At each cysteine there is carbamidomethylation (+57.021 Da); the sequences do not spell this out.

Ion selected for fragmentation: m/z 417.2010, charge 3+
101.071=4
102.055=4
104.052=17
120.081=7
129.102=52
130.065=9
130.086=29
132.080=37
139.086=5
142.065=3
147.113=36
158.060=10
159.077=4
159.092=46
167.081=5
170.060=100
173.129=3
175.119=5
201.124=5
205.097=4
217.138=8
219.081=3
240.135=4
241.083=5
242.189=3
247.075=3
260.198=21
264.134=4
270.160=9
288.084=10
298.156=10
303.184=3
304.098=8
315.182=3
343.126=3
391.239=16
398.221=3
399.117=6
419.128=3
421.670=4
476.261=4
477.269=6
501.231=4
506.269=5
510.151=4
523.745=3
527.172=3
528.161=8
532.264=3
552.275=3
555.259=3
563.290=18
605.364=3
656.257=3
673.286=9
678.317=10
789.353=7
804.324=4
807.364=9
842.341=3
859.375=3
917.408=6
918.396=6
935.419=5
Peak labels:
147.113: y1 +K
260.198: y2 +L
391.239: y3 +M
506.269: y4 +D
563.290: y5 +G
678.317: y6 +D
807.364: y7 +E
935.419: y8 +Q
532.264: y9^2 +K
315.182: b2 +WK
859.375: b7
129.102: y1-H2O
130.086: y1-NH3
242.189: y2-H2O
789.353: y7-H2O
917.408: y8-H2O
918.396: y8-NH3
523.745: y9-NH3^2
298.156: b2-NH3
555.259: b4-NH3
842.341: b7-NH3
421.670: b7-NH3^2
219.081: internal DM-CO
247.075: internal DM
288.084: internal DGD
304.098: internal GDM
419.128: internal DGDM
501.231: internal KQED
101.071: Imm-Q
102.055: Imm-E
104.052: Imm-M
159.092: Imm-W
What it could be:
- WKQEDGDMLK	almost certain
Modified residues: none; Calculated monoisotopic mass: 1248.5809 Da; Precursor mass error: +0.2 ppm; Intensity explained: 55%; Bonds covered: 9 of 9; Protein: Myosin-A (O00934); Order not fixed by the main ion series: none

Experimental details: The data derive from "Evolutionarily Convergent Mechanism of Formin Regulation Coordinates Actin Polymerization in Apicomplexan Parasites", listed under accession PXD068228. Species of origin: Toxoplasma gondii ME49. Sample conditions: strain: ME49; extract: in-gel tryptic digest. The protease used was trypsin. MS/MS acquired on Orbitrap Eclipse.